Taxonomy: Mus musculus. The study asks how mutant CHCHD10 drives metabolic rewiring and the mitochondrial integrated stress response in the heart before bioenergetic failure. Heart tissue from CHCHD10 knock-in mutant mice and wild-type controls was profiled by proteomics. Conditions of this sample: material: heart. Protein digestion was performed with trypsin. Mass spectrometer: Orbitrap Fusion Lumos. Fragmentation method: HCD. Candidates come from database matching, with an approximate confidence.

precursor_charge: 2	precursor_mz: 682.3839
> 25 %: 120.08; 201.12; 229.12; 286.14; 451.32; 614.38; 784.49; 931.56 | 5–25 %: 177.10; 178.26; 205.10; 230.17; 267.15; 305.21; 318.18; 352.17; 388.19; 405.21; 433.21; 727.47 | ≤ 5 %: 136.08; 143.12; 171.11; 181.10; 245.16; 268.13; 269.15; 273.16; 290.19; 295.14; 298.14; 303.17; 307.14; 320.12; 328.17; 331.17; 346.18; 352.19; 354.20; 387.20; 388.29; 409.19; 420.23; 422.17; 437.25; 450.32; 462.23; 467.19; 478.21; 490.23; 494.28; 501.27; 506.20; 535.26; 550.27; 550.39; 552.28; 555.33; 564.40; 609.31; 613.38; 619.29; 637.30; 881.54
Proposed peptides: {"DLGFFGIYK(+304.21)": "firm"}
Mods: a TMTpro tag on K9; Calculated monoisotopic mass: 1362.7508 Da; Mass error: +1.8 ppm; Matched intensity: 81%; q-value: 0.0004; Residues whose order the peaks leave open: D1-L2
Peaks accounted for:
  120.08 imm. F
  136.08 imm. Y
  143.12 internal LG-28
  171.11 internal LG
  177.10 internal GF-28
  201.12 a2
  205.10 internal GF
  229.12 b2
  267.15 internal FF-28
  268.13 b3-18
  286.14 b3
  295.14 internal FF
  305.21 cleaved tag
  318.18 internal LGF
  352.17 internal GFF
  405.21 a4
  409.19 internal GFFG
  433.21 b4
  451.32 y1
  609.31 a6
  614.38 y2
  619.29 b6-18
  637.30 b6
  727.47 y3
  784.49 y4
  931.56 y5